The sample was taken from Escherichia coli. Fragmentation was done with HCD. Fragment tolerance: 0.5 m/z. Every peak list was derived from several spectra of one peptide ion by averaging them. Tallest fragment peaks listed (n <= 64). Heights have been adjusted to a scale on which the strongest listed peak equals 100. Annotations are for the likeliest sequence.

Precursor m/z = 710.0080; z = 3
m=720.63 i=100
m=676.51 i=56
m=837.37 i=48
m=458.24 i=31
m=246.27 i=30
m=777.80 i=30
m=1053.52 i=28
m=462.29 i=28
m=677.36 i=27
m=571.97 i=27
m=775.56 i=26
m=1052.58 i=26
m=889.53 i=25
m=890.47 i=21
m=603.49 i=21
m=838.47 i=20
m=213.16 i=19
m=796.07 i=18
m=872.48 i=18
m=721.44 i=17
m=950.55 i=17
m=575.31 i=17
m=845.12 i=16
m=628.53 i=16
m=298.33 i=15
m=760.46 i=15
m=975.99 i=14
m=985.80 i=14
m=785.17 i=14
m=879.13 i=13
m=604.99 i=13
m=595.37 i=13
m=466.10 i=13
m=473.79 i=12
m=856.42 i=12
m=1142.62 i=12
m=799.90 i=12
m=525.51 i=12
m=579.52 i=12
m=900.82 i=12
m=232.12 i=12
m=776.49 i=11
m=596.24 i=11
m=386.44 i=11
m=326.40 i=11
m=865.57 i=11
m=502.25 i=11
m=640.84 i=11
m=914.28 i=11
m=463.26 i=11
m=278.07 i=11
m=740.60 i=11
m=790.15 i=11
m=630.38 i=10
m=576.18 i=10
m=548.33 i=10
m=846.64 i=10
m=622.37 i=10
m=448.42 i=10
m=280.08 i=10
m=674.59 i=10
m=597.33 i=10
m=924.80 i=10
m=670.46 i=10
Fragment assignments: 232.12 y2, 462.29 y4, 575.31 y5, 676.51 y6, 775.56 y7, 889.53 y8, 1052.58 y9, 630.38 b7-H2O, 872.48 y8-NH3 or b9-H2O, 463.26 y4 isotope, 776.49 y7 isotope
Candidate: FSGGEGINQWYNVTLTEGR (almost certain, 99%)
Calculated monoisotopic mass: 2127.0021 Da
Source protein: Ribosomal large subunit pseudouridine synthase B (rluB, P37765)
Location: 174-192
Taxon: Escherichia coli
Order taken from the database: F1-W10, T16-E17, G18-R19